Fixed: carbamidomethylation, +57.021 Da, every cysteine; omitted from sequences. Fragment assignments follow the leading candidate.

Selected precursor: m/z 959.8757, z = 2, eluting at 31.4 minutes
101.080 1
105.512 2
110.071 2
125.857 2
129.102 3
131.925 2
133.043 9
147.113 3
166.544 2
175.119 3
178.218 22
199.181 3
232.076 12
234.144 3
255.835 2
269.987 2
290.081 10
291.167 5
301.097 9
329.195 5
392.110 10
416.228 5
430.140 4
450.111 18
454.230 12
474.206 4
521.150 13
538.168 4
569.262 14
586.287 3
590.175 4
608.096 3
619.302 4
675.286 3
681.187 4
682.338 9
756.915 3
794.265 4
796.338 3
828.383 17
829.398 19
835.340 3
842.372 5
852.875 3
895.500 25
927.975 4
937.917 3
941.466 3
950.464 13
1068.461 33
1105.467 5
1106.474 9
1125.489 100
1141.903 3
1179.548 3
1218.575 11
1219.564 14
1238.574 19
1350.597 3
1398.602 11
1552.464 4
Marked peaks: {"y1": 147.11, "y2": 234.14, "y3": 291.17, "y4": 454.23, "y5": 569.26, "y6": 682.34, "y7": 842.37, "y9": 1068.46, "y10": 1125.49, "y11": 1238.57, "y12": 1398.60, "b2": 232.08, "b3": 392.11, "b4": 521.15, "b5": 681.19, "b6": 794.27, "y1-H2O": 129.10, "y14-H2O++": 835.34, "internal-CE": 290.08, "internal-CCE": 450.11, "imm C(cam)": 133.04}
Assignment: ACCECIGPECIDYGSK
Probability correct: 99%
Cleavages seen: 13 of 15
Precursor neutral mass: 1917.737 Da
Cleavage: one end was not made by the enzyme
Order taken from the database: A1-C2, P8-E9

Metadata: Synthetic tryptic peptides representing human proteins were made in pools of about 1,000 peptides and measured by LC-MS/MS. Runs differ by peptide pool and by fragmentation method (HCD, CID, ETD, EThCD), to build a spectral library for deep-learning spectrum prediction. Fragmentation by HCD; spectra measured on Orbitrap Fusion ETD. These are synthetic peptides, not a digest.